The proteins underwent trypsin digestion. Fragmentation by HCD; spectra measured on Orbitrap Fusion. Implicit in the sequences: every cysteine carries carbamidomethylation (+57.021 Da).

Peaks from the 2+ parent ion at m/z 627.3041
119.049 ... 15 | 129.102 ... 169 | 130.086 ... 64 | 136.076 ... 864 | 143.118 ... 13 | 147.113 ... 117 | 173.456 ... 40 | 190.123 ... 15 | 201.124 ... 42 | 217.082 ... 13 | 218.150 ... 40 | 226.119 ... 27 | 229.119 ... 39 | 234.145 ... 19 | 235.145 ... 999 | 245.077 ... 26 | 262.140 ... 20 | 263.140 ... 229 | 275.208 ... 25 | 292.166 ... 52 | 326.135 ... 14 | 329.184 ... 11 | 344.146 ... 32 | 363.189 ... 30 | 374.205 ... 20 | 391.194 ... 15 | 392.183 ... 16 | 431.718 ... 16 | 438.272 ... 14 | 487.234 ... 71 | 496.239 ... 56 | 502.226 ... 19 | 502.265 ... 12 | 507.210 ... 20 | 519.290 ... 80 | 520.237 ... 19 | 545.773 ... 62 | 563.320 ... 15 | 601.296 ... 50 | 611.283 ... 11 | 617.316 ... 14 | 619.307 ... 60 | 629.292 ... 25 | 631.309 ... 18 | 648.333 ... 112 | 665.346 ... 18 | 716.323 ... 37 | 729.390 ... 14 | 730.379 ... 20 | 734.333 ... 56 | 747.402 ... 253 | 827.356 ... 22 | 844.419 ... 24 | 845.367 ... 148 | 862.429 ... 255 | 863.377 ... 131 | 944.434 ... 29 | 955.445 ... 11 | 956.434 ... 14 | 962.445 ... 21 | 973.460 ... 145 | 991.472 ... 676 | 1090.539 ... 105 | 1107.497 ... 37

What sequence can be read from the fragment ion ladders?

Precursor record: m/z 627.3041 | charge 2+ | neutral mass 1252.594 Da.

y series, read from the C-terminus, starting from water plus a proton (19.018):
y1 147.113: +128.095 = K
y2 262.140: +115.027 = D
y3 363.189: +101.049 = T
y4 519.290: +156.101 = R
y5 648.333: +129.043 = E
y6 747.402: +99.069 = V
y7 862.429: +115.027 = D
y8 991.472: +129.043 = E
y9 1090.539: +99.067 = V
The last y ion falls 163.06 short of MH+, which corresponds to Y

b ions in order from the N-terminus, measured from a proton (1.007):
b2 263.140: +262.133 = possibly V + Y
b3 392.183: +129.043 = E
b4 507.210: +115.027 = D
b? 1107.497: +600.287 = a gap, not read here
From the final b ion to the full peptide (MH+, water subtracted): 128.09 = K

For the matched peptide, YVEDVERTDK, the calculated mass is 1252.594 Da.

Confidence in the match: 99%
Peak assignments:
235.145: a2
136.076: Y immonium
991.472: y8
862.429: y7
747.402: y6
263.140: b2
129.102: y1-H2O
973.460: y8-H2O
147.113: y1
648.333: y5
1090.539: y9
519.290: y4
487.234: y8-H2O++
130.086: y1-NH3
545.773: y9++
496.239: y8++
201.124: int VE-CO
229.119: int VE
1107.497: b9
344.146: int VED
363.189: y3
245.077: int ED
844.419: y7-H2O
262.140: y2
507.210: b4
730.379: y6-NH3
374.205: y6++
502.226: int ERTD
631.309: y5-NH3
431.718: y7++
392.183: b3
326.135: int VED-H2O
729.390: y6-H2O
217.082: int TD
502.265: y4-NH3